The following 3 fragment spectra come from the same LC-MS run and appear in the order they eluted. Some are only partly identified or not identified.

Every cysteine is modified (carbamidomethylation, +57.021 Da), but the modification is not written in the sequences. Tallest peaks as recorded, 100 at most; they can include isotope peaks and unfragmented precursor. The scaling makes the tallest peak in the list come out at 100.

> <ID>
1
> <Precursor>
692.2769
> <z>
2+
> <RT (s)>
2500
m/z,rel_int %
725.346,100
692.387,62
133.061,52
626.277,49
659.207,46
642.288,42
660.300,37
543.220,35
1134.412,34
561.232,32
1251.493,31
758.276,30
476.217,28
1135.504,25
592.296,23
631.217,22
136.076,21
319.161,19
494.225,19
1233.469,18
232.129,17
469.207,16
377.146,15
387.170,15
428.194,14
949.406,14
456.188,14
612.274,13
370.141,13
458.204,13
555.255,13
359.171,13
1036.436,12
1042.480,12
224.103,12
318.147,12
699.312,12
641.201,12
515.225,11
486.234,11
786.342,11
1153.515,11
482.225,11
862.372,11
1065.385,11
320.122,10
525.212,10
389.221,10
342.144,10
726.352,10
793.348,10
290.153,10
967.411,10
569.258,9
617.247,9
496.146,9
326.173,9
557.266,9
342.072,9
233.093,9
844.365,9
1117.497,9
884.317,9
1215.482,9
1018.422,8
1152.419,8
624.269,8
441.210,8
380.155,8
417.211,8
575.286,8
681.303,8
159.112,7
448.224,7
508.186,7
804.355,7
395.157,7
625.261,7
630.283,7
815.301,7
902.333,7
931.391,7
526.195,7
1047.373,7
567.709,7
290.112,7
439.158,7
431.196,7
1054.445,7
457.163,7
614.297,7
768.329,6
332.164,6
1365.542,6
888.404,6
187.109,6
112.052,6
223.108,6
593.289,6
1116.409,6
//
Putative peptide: SSS[Phospho]PGYVGSYSVN, possible; else S[Phospho]SSPGYVGSYSVN, unlikely; else SS[Phospho]SPGYVGSYSVN, unlikely
Assigned peaks (top candidate):
ion	m/z
y1	133.061
imm. Y	136.076
int(SV-CO)	159.112
int(SV)	187.109
y2	232.129
int(PGY)	318.147
y3	319.161
b3	342.072
int(GSYS)	395.157
int(PGYV)	417.211
y4	482.225
b5	496.146
b6-H3PO4	561.232
y5	569.258
y6	626.277
a6	631.217
b6-H2O	641.201
b6	659.207
b7-H3PO4	660.300
y7	725.346
y7 isotope	726.352
b7	758.276
b9-H3PO4	804.355
b8	815.301
b9-H2O	884.317
y8	888.404
b9	902.333
b10-H3PO4	967.411
y10	1042.480
b10-H2O	1047.373
b11-H3PO4	1054.445
b10	1065.385
b11-H2O	1134.412
b11	1152.419
b12-H3PO4	1153.515
b12-H2O	1233.469
b12	1251.493

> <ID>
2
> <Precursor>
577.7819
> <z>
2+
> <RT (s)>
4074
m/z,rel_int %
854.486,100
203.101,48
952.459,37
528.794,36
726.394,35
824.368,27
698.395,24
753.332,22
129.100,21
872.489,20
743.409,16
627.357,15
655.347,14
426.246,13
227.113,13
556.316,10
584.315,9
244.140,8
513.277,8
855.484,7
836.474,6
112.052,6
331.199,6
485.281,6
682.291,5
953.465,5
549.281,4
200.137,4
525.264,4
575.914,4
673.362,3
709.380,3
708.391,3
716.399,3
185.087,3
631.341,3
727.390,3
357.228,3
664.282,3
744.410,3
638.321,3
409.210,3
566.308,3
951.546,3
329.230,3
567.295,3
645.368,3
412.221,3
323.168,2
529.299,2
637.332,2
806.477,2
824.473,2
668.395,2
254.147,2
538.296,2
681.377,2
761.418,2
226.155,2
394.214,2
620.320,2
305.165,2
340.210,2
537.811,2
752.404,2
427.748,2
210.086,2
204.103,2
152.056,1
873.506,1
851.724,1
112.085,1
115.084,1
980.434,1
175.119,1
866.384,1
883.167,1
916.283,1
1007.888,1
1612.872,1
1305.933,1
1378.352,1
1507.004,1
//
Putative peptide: SRLS[Phospho]SAAAKPS, confident
Chemical formula: C44H80N15O19P
Theoretical neutral mass: 1153.5493 Da
Termini: one end was not made by the enzyme
Assigned peaks:
ion	m/z
y2	203.101
y2 isotope	204.103
int(KP)	226.155
b2-NH3	227.113
b2	244.140
a3	329.230
y3	331.199
b3	357.228
b4-H3PO4	426.246
b9-H3PO4++	427.748
y10-H3PO4++	485.281
b5-H3PO4	513.277
b10++	525.264
parent-H3PO4++	528.794
parent-H3PO4++ isotope	529.299
b6-H3PO4	584.315
y7	631.341
b7-H3PO4	655.347
b6-H2O	664.282
b6	682.291
b8-H3PO4	726.394
b8-H3PO4 isotope	727.390
b7	753.332
b8	824.368
b9-H3PO4	854.486
b9-H3PO4 isotope	855.484
b10-H3PO4	951.546
b9	952.459
b9 isotope	953.465

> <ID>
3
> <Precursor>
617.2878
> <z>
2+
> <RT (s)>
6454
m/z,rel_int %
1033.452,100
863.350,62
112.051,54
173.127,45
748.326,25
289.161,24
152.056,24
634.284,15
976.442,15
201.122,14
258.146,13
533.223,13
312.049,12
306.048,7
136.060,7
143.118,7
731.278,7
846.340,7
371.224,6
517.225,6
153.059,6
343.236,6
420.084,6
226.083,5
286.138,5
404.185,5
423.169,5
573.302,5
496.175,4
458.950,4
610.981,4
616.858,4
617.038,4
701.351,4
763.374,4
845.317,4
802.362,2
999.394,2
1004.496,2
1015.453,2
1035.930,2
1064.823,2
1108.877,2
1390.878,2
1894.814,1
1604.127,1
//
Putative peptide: SIGLDNTEDNR, confident
Chemical formula: C48H80N16O22
Theoretical neutral mass: 1232.5633 Da
Termini: one end was not made by the enzyme
Assigned peaks:
ion	m/z
a2	173.127
b2	201.122
b3	258.146
int(GLD)	286.138
y2	289.161
a4	343.236
b4	371.224
y3	404.185
y7-H2O++	423.169
y9++	517.225
y4	533.223
y5	634.284
b7	701.351
y6	748.326
y7	863.350
y8	976.442
y9-H2O	1015.453
y9	1033.452

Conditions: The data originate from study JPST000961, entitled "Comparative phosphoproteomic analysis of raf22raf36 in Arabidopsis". organism=Arabidopsis thaliana. The sample was digested using trypsin. Analysis was carried out on TripleTOF 5600.